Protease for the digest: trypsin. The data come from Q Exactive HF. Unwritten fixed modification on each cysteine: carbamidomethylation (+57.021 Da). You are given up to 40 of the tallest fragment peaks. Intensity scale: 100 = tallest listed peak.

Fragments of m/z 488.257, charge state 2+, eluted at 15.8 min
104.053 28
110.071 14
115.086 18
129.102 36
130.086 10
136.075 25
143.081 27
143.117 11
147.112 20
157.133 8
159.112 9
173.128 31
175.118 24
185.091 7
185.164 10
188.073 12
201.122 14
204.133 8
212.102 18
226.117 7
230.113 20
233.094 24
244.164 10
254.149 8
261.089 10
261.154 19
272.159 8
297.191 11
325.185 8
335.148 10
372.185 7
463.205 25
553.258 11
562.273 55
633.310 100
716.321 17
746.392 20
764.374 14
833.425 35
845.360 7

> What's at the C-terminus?
Arginine, symbol R.

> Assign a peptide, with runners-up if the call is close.
AASLAVQCR 99%

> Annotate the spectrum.
  175.118 y1+
  335.148 y2+
  463.205 y3+
  562.273 y4+
  633.310 y5+
  746.392 y6+
  833.425 y7+
  143.081 b2+
  230.113 b3+
  212.102 b3-H2O+
  325.185 b4-H2O+
  115.086 a2+
  173.128 int SL-CO
  201.122 int SL
  254.149 int ASL-H2O
  272.159 int ASL

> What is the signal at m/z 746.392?
m/z 746.392 is labelled y6+, which refers to the last 6 residues (LAVQCR), charge 1+.

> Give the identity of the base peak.
m/z 633.310 is due to y5+, that is, the last 5 residues (AVQCR), charge 1+.